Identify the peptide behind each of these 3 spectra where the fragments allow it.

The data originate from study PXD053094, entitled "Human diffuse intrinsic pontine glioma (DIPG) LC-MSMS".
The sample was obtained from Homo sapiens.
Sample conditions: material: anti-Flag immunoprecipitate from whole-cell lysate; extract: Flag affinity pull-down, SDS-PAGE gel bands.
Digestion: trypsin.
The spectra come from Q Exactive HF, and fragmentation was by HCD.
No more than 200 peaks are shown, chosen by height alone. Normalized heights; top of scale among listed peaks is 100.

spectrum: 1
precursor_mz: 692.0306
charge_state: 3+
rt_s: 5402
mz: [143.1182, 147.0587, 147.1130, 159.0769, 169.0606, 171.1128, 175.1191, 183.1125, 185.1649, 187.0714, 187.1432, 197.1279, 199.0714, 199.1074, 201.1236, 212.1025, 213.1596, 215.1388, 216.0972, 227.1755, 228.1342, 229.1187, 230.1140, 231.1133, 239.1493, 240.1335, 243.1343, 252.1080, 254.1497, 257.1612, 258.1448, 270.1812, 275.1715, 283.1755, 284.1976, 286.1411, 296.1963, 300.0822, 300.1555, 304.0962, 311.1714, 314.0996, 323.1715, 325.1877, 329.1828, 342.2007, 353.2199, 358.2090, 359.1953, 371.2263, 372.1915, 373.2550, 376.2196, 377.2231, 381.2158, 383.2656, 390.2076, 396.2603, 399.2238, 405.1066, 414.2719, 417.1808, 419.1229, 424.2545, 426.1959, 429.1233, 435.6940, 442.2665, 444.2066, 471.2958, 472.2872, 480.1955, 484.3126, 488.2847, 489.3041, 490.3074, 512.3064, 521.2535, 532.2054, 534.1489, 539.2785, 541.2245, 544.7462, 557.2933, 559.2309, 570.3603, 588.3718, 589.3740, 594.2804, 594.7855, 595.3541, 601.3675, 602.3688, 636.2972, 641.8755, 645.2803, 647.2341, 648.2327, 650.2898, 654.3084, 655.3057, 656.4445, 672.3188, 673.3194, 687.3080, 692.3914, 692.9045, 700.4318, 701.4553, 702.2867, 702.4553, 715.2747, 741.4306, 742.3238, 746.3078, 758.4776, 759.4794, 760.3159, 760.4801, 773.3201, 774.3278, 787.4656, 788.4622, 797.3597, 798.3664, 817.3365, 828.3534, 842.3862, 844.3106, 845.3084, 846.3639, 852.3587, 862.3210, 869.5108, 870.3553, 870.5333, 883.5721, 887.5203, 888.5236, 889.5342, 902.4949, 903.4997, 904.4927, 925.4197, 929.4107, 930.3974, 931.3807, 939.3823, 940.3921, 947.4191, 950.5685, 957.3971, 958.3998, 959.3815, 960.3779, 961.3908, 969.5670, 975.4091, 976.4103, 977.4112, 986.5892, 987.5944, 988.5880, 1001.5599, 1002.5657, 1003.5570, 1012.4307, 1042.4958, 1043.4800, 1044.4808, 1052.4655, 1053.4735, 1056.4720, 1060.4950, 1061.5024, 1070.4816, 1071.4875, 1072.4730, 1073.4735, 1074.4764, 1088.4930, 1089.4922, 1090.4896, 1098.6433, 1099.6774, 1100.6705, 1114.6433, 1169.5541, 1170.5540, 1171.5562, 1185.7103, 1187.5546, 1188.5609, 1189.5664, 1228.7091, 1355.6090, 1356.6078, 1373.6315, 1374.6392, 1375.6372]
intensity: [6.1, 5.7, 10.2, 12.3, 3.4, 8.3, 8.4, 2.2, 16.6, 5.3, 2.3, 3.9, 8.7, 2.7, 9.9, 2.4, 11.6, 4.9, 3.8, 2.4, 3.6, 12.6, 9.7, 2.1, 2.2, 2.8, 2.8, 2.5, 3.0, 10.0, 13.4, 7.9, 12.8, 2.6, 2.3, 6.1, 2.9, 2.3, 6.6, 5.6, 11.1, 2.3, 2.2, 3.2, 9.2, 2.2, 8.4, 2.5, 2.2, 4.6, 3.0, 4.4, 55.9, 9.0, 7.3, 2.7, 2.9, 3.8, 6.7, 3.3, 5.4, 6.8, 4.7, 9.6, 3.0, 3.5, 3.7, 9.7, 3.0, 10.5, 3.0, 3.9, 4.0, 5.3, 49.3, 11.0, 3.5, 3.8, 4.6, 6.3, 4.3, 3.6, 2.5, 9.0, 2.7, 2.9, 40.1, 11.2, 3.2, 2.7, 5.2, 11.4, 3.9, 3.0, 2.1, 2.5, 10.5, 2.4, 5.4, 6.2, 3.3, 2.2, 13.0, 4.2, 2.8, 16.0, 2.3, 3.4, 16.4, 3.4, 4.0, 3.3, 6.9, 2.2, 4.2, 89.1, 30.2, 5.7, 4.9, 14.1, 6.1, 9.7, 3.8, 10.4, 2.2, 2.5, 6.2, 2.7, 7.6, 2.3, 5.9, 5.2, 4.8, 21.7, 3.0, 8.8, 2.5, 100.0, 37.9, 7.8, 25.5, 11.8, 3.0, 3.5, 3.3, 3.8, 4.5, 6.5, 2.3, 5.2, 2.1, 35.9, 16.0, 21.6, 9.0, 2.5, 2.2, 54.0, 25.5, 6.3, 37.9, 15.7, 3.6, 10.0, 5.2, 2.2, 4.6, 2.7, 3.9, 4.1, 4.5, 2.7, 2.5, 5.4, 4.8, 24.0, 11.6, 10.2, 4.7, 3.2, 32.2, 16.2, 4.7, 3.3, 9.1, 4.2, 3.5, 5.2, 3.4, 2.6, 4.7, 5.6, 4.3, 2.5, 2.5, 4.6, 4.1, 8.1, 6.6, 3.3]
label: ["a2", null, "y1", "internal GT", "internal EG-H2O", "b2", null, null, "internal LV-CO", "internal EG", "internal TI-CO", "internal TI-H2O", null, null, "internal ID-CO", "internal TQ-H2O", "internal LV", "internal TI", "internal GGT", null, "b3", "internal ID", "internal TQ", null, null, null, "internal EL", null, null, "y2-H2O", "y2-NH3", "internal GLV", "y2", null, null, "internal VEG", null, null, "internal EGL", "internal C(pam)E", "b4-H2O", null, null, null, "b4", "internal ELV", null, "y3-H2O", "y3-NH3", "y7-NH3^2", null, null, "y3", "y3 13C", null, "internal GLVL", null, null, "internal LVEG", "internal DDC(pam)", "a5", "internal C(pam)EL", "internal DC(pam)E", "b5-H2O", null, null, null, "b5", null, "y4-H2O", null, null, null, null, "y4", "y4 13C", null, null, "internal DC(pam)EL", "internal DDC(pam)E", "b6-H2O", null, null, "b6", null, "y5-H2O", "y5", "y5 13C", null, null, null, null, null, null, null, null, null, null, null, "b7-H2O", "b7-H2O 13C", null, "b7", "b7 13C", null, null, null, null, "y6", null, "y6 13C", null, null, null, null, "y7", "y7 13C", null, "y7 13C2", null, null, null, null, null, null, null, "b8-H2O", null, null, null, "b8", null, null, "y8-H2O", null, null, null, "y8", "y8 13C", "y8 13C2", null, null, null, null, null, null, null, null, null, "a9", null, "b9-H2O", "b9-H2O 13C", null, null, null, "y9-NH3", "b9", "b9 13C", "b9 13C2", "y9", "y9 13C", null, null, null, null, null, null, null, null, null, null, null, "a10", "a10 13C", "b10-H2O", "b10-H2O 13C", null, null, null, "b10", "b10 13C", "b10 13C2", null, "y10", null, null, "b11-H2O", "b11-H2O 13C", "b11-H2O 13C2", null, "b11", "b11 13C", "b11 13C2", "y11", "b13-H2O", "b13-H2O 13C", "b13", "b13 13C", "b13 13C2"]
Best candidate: LGGTIDDC(pam)ELVEGLVLTQK
Chance of being right: 0.99
Lower-ranked matches: -
Backbone bonds with an ion: 17 of 18; Species: Homo sapiens; Neutral mass: 2073.070 Da; Order not shown by the fragments: L1-G2

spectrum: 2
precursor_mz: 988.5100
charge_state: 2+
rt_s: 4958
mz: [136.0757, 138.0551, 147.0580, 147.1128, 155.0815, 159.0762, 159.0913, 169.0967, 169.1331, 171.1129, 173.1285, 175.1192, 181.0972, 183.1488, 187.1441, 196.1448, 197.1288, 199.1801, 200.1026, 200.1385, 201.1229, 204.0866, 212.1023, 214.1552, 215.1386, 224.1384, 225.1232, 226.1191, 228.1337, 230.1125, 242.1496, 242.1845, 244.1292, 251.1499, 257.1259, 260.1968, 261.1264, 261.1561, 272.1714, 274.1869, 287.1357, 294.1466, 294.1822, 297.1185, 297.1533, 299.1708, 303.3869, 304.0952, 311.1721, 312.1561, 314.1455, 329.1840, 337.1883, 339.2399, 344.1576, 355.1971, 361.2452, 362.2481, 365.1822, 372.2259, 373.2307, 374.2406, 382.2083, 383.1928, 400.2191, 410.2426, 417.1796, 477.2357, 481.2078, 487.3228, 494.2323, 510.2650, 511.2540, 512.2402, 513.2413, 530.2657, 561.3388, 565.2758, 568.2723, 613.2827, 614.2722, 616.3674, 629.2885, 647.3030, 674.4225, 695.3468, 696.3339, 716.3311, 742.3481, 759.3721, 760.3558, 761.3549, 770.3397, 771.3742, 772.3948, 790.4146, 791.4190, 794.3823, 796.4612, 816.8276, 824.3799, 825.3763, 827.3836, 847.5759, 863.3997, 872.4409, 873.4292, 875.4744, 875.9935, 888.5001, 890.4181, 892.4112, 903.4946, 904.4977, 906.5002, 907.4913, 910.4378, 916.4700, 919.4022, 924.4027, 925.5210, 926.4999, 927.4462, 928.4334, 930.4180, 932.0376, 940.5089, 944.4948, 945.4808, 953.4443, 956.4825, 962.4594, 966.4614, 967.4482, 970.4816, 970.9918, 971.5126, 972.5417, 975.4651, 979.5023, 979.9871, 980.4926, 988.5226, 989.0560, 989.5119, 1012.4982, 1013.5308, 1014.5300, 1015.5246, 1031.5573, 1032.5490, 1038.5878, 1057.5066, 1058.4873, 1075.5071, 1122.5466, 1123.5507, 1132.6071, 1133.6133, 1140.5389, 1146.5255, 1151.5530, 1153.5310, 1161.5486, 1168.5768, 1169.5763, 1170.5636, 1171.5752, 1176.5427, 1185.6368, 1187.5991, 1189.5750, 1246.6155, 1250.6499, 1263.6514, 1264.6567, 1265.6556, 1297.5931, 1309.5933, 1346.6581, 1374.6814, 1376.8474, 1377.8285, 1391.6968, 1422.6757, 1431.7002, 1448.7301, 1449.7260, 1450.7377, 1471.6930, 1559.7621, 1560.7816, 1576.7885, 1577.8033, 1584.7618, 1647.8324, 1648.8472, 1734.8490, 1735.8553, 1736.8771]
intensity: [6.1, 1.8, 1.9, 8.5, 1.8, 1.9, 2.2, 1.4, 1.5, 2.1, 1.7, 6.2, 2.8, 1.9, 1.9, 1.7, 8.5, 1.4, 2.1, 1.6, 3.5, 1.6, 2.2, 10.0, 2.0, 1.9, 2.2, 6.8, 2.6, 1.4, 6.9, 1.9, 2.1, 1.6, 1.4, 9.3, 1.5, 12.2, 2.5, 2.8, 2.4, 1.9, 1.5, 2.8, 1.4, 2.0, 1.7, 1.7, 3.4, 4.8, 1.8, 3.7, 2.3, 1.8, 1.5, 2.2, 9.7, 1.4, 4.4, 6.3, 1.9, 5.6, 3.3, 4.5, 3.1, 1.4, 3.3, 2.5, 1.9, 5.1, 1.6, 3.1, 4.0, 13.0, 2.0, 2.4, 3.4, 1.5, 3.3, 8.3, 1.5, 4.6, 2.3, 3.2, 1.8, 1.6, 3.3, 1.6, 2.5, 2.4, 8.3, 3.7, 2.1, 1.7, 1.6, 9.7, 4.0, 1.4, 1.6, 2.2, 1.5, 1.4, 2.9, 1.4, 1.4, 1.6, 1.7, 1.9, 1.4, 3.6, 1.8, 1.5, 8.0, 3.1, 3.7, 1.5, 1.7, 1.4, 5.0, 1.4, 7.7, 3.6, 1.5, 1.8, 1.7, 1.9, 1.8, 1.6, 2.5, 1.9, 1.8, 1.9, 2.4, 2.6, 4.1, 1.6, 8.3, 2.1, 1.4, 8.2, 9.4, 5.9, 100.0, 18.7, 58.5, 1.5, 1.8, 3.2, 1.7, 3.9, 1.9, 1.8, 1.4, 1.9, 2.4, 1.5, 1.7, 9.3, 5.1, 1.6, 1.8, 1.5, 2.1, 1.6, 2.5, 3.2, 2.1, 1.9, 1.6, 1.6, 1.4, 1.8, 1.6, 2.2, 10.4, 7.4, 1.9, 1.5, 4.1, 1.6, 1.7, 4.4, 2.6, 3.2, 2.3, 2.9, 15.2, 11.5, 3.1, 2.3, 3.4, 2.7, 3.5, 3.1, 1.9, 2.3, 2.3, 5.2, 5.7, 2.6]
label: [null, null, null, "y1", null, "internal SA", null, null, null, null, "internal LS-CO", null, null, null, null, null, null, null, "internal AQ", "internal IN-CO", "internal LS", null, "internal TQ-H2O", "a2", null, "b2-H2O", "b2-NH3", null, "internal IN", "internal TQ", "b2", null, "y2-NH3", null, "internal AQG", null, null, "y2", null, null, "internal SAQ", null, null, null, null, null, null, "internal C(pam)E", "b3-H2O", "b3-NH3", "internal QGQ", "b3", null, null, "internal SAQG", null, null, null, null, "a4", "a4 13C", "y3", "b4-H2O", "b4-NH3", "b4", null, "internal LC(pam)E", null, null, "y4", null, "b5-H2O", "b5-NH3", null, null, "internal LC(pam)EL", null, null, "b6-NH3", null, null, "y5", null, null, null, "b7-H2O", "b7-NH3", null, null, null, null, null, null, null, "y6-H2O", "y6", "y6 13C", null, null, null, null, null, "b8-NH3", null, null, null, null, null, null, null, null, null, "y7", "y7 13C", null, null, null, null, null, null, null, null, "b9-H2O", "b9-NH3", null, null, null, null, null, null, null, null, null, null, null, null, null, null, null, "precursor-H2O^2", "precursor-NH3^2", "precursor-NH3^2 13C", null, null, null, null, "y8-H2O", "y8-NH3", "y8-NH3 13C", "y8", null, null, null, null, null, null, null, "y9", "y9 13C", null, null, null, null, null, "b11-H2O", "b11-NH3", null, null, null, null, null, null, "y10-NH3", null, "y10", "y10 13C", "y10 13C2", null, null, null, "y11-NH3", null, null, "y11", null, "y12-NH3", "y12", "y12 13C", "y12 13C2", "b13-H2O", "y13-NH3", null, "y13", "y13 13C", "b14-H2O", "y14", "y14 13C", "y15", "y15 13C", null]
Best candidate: QLSAQGQMTQLC(pam)ELINK
Chance of being right: 0.99
Lower-ranked matches: -
Backbone bonds with an ion: 15 of 16; Species: Homo sapiens; Neutral mass: 1975.005 Da; Order not shown by the fragments: Q1-L2

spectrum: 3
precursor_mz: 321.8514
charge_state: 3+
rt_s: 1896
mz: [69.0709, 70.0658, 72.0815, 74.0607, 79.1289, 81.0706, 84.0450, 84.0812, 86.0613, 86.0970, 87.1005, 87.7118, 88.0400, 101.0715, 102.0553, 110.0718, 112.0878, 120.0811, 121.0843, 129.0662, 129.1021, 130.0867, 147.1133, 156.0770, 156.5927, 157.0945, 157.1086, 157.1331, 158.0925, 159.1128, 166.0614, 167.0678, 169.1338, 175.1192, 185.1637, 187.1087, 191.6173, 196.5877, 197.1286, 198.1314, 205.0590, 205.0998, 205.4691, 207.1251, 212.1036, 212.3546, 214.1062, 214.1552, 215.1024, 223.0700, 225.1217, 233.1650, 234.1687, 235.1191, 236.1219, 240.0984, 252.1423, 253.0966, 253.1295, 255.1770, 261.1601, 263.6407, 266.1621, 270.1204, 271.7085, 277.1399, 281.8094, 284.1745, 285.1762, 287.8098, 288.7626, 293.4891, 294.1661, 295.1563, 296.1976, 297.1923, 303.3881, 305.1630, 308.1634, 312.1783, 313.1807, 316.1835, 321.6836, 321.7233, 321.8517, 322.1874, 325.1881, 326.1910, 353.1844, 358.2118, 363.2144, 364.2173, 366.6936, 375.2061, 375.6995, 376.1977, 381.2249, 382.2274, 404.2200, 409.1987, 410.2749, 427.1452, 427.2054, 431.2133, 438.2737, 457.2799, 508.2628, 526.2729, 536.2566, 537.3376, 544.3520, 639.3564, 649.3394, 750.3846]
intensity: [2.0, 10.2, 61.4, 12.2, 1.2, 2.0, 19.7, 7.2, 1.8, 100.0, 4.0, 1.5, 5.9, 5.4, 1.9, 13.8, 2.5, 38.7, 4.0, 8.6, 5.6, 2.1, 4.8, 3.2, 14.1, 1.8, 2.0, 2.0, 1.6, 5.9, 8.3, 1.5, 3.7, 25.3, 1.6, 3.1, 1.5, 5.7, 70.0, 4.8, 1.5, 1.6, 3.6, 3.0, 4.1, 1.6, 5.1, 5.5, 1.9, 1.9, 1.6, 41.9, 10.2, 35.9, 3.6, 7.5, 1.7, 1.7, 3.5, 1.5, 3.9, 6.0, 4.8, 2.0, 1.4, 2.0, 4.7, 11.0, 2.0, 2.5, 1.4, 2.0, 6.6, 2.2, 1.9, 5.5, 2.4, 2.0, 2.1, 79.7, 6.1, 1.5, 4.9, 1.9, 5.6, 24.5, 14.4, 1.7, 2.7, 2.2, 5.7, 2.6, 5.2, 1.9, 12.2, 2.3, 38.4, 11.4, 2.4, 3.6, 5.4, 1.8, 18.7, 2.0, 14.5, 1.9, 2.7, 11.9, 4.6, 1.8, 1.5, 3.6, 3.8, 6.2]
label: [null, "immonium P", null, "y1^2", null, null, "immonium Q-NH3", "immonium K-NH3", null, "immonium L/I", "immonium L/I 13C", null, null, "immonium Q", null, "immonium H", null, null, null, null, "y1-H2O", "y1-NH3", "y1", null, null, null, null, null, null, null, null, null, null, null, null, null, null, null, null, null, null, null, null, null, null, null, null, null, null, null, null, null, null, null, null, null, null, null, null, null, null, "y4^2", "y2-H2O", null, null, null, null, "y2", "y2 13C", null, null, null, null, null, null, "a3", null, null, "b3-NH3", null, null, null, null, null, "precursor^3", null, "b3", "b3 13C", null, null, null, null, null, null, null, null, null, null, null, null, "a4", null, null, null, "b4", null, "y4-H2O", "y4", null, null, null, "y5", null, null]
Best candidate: LNPLQNHK
Chance of being right: 0.80
Lower-ranked matches: -
Neutral mass: 962.532 Da